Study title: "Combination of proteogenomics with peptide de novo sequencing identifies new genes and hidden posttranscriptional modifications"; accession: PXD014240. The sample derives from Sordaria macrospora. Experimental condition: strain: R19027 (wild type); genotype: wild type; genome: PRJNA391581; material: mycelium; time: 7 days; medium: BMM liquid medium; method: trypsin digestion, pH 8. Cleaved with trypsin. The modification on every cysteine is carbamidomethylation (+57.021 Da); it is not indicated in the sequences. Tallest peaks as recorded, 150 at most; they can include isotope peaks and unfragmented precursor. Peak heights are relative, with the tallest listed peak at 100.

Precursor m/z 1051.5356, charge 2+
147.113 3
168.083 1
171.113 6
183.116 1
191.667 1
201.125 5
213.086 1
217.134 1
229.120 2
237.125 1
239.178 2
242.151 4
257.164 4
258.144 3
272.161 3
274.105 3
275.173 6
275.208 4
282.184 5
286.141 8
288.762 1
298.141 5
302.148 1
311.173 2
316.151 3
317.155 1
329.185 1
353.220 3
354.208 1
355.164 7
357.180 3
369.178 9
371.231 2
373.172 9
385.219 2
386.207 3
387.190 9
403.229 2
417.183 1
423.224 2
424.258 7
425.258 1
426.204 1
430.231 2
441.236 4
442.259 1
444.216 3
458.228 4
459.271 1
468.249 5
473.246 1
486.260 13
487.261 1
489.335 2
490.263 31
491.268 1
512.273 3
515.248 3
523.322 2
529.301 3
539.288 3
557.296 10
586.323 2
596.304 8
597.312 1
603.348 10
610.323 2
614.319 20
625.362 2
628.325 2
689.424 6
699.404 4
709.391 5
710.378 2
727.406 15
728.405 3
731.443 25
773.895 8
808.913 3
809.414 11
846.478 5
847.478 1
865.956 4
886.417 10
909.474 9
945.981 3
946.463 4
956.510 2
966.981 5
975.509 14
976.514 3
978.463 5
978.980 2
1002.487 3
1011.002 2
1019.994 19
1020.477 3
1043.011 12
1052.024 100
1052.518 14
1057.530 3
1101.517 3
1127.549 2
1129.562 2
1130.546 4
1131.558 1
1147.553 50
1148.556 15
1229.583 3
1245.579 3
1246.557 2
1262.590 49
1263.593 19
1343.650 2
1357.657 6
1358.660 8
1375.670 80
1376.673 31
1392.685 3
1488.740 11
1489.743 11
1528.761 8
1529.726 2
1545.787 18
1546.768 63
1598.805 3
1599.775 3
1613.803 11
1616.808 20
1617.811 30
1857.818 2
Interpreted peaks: 147.113 = y1 +K; 275.173 = y2 +Q; 403.229 = y3 +Q; 490.263 = y4 +S; 603.348 = y5 +I; 731.443 = y6 +K; 846.478 = y7 +D; 975.509 = y8 +E; 1147.553 = y10 +GD; 1262.590 = y11 +D; 1375.670 = y12 +L; 1488.740 = y13 +I; 1545.787 = y14 +G; 1616.808 = y15 +A; 808.913 = y15(2+); 171.113 = b2 +VA; 286.141 = b3 +D; 373.172 = b4 +S; 486.260 = b5 +L; 557.296 = b6 +A; 614.319 = b7 +G; 727.406 = b8 +I; 1127.549 = b12; 978.463 = b19(2+); 257.164 = y2-18; 385.219 = y3-18; 386.207 = y3-17; 473.246 = y4-17; 586.323 = y5-17; 1129.562 = y10-18; 1130.546 = y10-17; 1245.579 = y11-17; 1357.657 = y12-18; 1358.660 = y12-17; 1528.761 = y14-17; 1598.805 = y15-18; 1599.775 = y15-17; 355.164 = b4-18; 468.249 = b5-18; 539.288 = b6-18; 596.304 = b7-18; 709.391 = b8-18; 258.144 = a3; 529.301 = a6; 699.404 = a8; 1043.011 = prec-17(2+); 201.125 = int SL; 229.120 = int LD; 242.151 = int LAG; 272.161 = int SLA; 274.105 = int ADS; 298.141 = int DSL-18; 311.173 = int ISQ-18; 316.151 = int DSL; 329.185 = int ISQ; 387.190 = int ADSL; 317.155 = int DSL+i; 487.261 = b5+i; 491.268 = y4+i; 597.312 = b7-18+i; 728.405 = b8+i; 847.478 = y7+i; 976.514 = y8+i; 1131.558 = y10-17+i; 1148.556 = y10+i; 1263.593 = y11+i; 1376.673 = y12+i; 1489.743 = y13+i; 1617.811 = y15+i
Top hit: VADSLAGILDGDEDKISQQK - confident
Formula: C88H148N24O35; Precursor error: +1.3 ppm; Cleavages seen: 17 of 19; Protein: V-type proton ATPase subunit C (SMACR_08457, A0A8S8ZI23); Location: 73-92; Organism: Sordaria macrospora; Neutral mass: 2101.057 Da; Order not fixed by the main ion series: V1-A2, G11-D12